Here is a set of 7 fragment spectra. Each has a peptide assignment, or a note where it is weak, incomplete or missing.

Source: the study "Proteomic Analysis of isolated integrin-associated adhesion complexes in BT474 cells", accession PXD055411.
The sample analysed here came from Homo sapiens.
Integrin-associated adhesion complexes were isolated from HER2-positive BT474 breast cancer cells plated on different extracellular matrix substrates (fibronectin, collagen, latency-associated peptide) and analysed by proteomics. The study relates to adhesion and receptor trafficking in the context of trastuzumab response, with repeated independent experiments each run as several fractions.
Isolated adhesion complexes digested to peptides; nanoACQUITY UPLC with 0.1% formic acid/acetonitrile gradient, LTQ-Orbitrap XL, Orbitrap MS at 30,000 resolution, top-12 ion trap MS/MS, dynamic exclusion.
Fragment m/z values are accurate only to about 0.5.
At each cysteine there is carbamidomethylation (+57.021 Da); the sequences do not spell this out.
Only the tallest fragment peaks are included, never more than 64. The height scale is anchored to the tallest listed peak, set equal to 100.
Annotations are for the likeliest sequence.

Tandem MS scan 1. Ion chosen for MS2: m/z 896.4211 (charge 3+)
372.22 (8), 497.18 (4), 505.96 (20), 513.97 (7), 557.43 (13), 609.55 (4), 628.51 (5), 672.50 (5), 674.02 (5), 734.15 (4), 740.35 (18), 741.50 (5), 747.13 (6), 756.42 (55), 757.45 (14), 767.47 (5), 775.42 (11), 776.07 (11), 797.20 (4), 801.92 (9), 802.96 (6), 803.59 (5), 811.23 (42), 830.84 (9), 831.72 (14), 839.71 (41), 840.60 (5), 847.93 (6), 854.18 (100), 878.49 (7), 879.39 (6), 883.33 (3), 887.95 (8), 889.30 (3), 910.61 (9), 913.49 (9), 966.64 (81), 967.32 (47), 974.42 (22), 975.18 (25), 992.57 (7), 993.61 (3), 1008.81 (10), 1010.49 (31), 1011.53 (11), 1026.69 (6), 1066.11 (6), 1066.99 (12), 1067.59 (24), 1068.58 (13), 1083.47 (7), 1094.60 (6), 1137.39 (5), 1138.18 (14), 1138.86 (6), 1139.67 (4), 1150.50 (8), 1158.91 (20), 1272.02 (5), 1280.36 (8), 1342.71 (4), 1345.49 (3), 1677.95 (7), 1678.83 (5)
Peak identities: -
Match: no peptide assigned

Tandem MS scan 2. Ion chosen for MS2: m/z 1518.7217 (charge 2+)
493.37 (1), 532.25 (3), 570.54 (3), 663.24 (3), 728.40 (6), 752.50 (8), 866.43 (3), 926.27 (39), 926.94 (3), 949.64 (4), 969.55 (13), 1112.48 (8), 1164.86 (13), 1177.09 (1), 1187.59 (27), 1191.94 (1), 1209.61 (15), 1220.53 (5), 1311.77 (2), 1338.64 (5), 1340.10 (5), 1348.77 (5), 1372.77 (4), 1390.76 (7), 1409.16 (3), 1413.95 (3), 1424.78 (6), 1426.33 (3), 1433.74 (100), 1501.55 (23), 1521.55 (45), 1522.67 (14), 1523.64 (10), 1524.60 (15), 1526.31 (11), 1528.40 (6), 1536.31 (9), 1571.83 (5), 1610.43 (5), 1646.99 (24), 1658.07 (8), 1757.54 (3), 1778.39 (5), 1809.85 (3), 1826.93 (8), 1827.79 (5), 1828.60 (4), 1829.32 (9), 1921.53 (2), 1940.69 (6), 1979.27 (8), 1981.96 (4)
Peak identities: -
Match: not identified

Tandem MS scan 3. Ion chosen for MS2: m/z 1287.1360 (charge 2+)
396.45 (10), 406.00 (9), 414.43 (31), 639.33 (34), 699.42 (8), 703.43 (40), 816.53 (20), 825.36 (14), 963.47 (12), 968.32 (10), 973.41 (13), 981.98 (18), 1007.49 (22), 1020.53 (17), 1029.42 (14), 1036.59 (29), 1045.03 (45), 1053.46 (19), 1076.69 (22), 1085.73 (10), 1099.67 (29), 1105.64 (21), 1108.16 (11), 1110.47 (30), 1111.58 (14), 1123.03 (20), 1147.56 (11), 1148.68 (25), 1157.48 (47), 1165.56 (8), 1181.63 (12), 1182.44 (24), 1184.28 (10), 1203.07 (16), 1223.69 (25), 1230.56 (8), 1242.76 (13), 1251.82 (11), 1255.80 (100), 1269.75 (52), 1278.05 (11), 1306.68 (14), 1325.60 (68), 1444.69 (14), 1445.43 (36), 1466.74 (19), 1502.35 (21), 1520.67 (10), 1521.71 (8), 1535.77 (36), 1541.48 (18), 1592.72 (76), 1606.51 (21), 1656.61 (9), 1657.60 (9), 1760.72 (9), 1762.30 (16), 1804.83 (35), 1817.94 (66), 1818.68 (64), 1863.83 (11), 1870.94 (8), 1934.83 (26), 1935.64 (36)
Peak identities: -
Match: not identified

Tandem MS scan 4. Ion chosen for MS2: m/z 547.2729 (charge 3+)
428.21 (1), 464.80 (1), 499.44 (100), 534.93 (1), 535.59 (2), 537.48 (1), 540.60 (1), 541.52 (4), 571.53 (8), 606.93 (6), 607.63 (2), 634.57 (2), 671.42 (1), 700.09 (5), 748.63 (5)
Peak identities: -
Match: no confident match

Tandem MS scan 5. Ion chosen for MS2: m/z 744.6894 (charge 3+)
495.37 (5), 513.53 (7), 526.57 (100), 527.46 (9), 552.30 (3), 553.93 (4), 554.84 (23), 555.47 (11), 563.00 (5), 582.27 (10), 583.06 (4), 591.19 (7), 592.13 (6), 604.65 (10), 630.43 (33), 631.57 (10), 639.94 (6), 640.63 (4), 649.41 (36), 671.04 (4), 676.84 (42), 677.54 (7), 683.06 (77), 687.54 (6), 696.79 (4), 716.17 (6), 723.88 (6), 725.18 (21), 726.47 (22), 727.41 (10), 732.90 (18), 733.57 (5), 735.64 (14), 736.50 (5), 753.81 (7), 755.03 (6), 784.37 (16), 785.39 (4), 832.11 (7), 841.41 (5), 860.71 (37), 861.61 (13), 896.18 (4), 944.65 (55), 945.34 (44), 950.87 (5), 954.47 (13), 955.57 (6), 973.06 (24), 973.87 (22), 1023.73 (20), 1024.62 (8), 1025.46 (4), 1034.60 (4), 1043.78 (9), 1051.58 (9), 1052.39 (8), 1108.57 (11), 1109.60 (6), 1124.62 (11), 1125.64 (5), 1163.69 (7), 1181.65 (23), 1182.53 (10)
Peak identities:
  784.37 y8+
  841.41 y9+ +G
  954.47 y10+ +P[Oxidation]
  1051.58 y11+ +P
  526.57 y11++
  1108.57 y12+ +G
  554.84 y12++
  604.65 y13++ +V
  832.11 y17++
  860.71 y18++ +G
  896.18 y19++ +A
  944.65 y20++ +P
  630.43 y20+++
  973.06 y21++ +G
  649.41 y21+++
  1023.73 y22++ +T
  683.06 y22+++
  726.47 b8+
  1124.62 b12+
  563.00 b12++
  1181.65 b13+ +G
  639.94 b14++ +P
  725.18 b16++ +P[Oxidation]G
  1043.78 b23++
  495.37 b6-H2O+
  552.30 b7-H2O+
  727.41 b8+ iso1
  785.39 y8+ iso1
  955.57 y10+ iso1
  1052.39 y11+ iso1
  1109.60 y12+ iso1
  1125.64 b12+ iso1
  1182.53 b13+ iso1
Match: GETGPAGRP[Oxidation]GEVGPP[Oxidation]GPP[Oxidation]GP[Oxidation]AGEK
Conf.: 50%
Not ruled out: GETGPAGRP[Oxidation]GEVGPP[Oxidation]GP[Oxidation]P[Oxidation]GPAGEK (25%); GETGPAGRP[Oxidation]GEVGPP[Oxidation]GP[Oxidation]PGP[Oxidation]AGEK (25%)
Positional isomers that this scan does not fully resolve.

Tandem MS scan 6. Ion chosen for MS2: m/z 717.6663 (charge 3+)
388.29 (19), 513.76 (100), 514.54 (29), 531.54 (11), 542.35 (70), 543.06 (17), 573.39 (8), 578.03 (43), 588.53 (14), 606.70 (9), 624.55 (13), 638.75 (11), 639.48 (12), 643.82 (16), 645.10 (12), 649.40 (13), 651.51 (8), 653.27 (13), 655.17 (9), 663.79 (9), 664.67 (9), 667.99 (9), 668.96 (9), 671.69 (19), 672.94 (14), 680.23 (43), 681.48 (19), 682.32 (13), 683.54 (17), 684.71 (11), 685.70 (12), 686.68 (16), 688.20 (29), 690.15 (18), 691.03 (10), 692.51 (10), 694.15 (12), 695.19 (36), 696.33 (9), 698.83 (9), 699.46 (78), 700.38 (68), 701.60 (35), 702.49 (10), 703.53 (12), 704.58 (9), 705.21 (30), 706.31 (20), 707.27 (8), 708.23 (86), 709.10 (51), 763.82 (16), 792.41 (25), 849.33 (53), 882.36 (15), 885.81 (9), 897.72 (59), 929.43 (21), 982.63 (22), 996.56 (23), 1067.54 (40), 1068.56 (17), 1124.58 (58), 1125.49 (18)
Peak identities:
  388.29 y4+
  573.39 y6+ +GQ
  929.43 y10+
  513.76 y11++ +P
  542.35 y12++ +G
  578.03 y13++ +A
  651.51 y14++ +F
  680.23 y15++ +G
  763.82 y17++ +PA
  897.72 y20++ +PP[Oxidation]G
  982.63 y22++ +P[Oxidation]G
  996.56 b11+
  1067.54 b12+ +A
  1124.58 b13+ +G
  667.99 b15++ +PP[Oxidation]
  792.41 b9+ or y18++
  849.33 b10+ or y19++
  1068.56 b12+ iso1
  1125.49 b13+ iso1
Match: GEP[Oxidation]GPP[Oxidation]GPAGFAGPP[Oxidation]GADGQPGAK[Oxidation] as its M+1 isotope
Conf.: 20%
Not ruled out: GEP[Oxidation]GP[Oxidation]PGPAGFAGPP[Oxidation]GADGQPGAK[Oxidation] as its M+1 isotope (20%); GEPGP[Oxidation]P[Oxidation]GPAGFAGPP[Oxidation]GADGQPGAK[Oxidation] as its M+1 isotope (20%); GEP[Oxidation]GPPGP[Oxidation]AGFAGPP[Oxidation]GADGQPGAK[Oxidation] as its M+1 isotope (5%)
Positional isomers that this scan does not fully resolve.

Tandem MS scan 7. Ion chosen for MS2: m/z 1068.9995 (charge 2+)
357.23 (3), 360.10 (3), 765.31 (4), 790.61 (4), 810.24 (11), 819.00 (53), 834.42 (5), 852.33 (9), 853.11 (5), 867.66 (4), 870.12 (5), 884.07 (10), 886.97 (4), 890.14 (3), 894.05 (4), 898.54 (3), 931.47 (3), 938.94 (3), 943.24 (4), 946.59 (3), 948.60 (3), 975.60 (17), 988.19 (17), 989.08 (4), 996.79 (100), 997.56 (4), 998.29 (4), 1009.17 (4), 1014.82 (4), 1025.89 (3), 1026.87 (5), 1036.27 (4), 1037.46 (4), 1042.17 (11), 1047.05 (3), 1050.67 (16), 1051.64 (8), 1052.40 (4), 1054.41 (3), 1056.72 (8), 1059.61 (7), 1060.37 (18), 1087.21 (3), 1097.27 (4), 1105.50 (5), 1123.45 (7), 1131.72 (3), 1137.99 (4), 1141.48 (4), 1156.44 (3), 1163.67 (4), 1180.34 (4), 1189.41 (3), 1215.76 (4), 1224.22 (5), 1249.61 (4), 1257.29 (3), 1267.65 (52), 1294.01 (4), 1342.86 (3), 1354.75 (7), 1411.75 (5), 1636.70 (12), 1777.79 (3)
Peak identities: -
Match: no peptide assigned